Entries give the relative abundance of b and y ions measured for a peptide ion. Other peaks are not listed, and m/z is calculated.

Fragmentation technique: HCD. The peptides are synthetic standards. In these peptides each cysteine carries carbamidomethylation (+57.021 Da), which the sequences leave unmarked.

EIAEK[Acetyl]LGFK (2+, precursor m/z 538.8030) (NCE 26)
147.113	8	y1
243.134	16	b2
294.181	7	y2
314.171	2	b3
351.203	32	y3
382.221	7	y6++
417.740	47	y7++
464.287	25	y4
474.282	4	y8++
634.392	40	y5
763.435	34	y6
834.472	100	y7
947.556	1	y8

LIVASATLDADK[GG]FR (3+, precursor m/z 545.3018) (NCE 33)
175.119	12	y1
227.175	50	b2
322.187	11	y2
326.244	7	b3
375.698	2	y5++
397.281	2	b4
433.212	3	y6++
489.754	7	y7++
540.278	9	y8++
555.350	1	b6
564.325	22	y3
575.796	6	y9++
619.312	8	y10++
654.831	6	y11++
656.398	2	b7
679.352	27	y4
704.365	6	y12++
750.389	47	y5
865.416	100	y6
884.509	2	b9
978.500	46	y7
1079.548	35	y8
1150.585	11	y9
1237.617	17	y10
1308.654	4	y11

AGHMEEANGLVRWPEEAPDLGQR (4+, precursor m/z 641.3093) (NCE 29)
175.119	6	y1
266.125	17	b3
343.185	100	y6++
360.199	23	y3
363.647	6	b7++
378.704	9	y7++
397.165	9	b4
449.180	3	b9++
473.283	40	y4
526.208	9	b5
556.273	3	y10++
588.310	34	y5
633.306	17	b12++
655.250	14	b6
685.363	94	y6
726.288	14	b7
727.363	17	y12++
756.400	14	y7
776.897	31	y13++
833.439	9	y14++
839.394	23	b15++
861.950	20	y15++
885.442	9	y8
897.352	17	b9
903.915	37	b16++
939.434	23	b17++
1111.538	6	y10
1265.606	6	b12

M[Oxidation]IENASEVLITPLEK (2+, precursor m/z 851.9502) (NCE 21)
147.113	4	y1
261.127	31	b2
276.155	4	y2
389.239	1	y3
390.169	23	b3
486.292	82	y4
504.212	11	b4
575.249	41	b5
587.340	100	y5
662.281	7	b6
700.424	25	y6
721.891	1	y13++
791.324	9	b7
813.508	35	y7
890.392	19	b8
912.576	17	y8
1003.477	17	b9
1041.619	10	y9
1116.561	26	b10
1128.651	30	y10
1199.688	11	y11
1217.608	16	b11
1313.731	17	y12
1442.774	19	y13
1556.788	2	b14

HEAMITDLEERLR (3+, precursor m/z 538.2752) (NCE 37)
175.119	29	y1
222.656	10	y3++
267.109	57	b2
287.177	30	y4++
288.203	10	y2
338.146	14	b3
351.698	2	y5++
408.240	100	y6++
444.304	9	y3
465.754	5	y7++
469.186	16	b4
516.278	12	y8++
572.820	17	y9++
582.270	8	b5
638.340	25	y10++
663.311	1	b11++
673.858	95	y11++
702.389	5	y5
738.380	69	y12++
815.473	8	y6
930.500	3	y7
1031.548	9	y8
1144.632	4	y9

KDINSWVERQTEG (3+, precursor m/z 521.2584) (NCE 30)
205.082	5	y2
244.129	8	b2
306.130	3	y3
357.213	12	b3
372.687	30	b6++
409.704	5	y7++
422.222	2	b7++
471.256	14	b4
558.288	61	b5
564.793	12	b9++
590.289	19	y5
628.823	23	b10++
679.347	41	b11++
719.332	100	y6
743.868	20	b12++
744.367	72	b6
818.400	64	y7
843.436	7	b7
1004.480	2	y8

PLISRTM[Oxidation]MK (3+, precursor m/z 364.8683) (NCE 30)
147.113	50	y1
211.144	34	b2
278.153	16	y2
284.184	3	b5++
324.228	2	b3
334.708	14	b6++
385.188	27	y6++
408.226	13	b7++
411.260	2	b4
425.189	3	y3
441.730	100	y7++
498.272	95	y8++
526.236	6	y4
682.337	3	y5
769.370	56	y6
815.444	5	b7
882.454	14	y7

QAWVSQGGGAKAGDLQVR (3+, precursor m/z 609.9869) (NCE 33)
175.119	10	y1
200.103	13	b2
274.187	3	y2
386.182	8	b3
402.246	3	y3
443.759	5	y8++
479.277	1	y9++
485.251	1	b4
507.788	2	y10++
515.330	24	y4
536.299	5	y11++
564.810	26	y12++
628.839	14	y13++
630.357	4	y5
672.355	100	y14++
687.378	26	y6
721.889	38	y15++
758.416	38	y7
814.929	27	y16++
850.447	5	y17++
886.510	12	y8
957.548	4	y9
1014.569	4	y10
1071.591	6	y11
1128.612	16	y12
1256.671	1	y13
1343.703	5	y14

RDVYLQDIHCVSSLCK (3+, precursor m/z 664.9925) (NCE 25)
307.143	20	y2
495.728	60	y8++
552.270	100	y9++
570.793	40	b9++
650.809	20	b10++
853.391	40	y7
890.437	80	b7
1003.521	40	b8

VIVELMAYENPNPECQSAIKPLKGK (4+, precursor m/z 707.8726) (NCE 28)
147.113	3	y1
204.134	5	y2
213.160	28	b2
312.228	6	b3
332.229	3	y3
441.271	13	b4
485.938	10	y13+++
542.366	18	y5
554.355	8	b5
556.303	20	y15+++
594.317	4	y16+++
615.355	10	y11++
670.461	6	y6
679.877	4	y12++
685.395	9	b6
728.403	100	y13++
756.432	12	b7
783.545	4	y7
785.424	11	y14++
833.951	58	y15++
890.972	11	y16++
910.472	2	y24+++
919.496	7	b8
941.614	3	y9
955.494	4	y17++
1037.025	5	y18++
1048.538	4	b9
1072.544	8	y19++
1138.064	2	y20++
1229.703	2	y11
1455.799	4	y13

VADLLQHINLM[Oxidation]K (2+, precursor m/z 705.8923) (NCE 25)
147.113	50	y1
286.140	75	b3
294.148	50	y2
399.224	50	b4
407.232	25	y3
512.308	50	b5
521.275	75	y4
563.326	75	y9++
620.840	100	y10++
634.359	50	y5
656.358	50	y11++
771.418	100	y6
777.425	50	b7
890.509	50	b8
899.477	100	y7
1012.561	50	y8
1117.636	50	b10
1264.672	25	b11